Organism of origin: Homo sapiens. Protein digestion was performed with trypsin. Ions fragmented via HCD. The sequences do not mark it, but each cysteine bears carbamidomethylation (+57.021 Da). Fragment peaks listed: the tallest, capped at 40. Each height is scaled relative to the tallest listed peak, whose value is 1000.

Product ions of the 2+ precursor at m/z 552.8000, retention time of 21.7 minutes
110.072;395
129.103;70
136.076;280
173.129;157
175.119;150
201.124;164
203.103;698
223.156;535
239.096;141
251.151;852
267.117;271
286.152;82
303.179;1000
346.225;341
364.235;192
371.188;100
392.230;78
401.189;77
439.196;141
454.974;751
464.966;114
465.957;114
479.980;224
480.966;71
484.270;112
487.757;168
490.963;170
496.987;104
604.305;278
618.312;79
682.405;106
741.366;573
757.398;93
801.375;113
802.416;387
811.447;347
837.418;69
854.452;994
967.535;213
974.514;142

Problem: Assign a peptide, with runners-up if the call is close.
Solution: HLLHSVN[+0.9840]QR, 99%

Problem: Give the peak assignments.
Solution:
175.119 → y1
303.179 → y2
604.305 → y5
741.366 → y6
371.188 → y6++
854.452 → y7
967.535 → y8
484.270 → y8++
251.151 → b2
364.235 → b3
802.416 → b7
286.152 → y2-NH3
837.418 → y7-NH3
346.225 → b3-H2O
223.156 → a2
439.196 → internal-HSVN[+0.9840]
110.072 → imm(H)

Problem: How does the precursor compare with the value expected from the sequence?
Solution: Expected m/z 552.7991; deviation +1.7 ppm.

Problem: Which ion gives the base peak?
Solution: What appears at m/z 303.179 is y2, namely the last 2 residues (QR), charge 1+.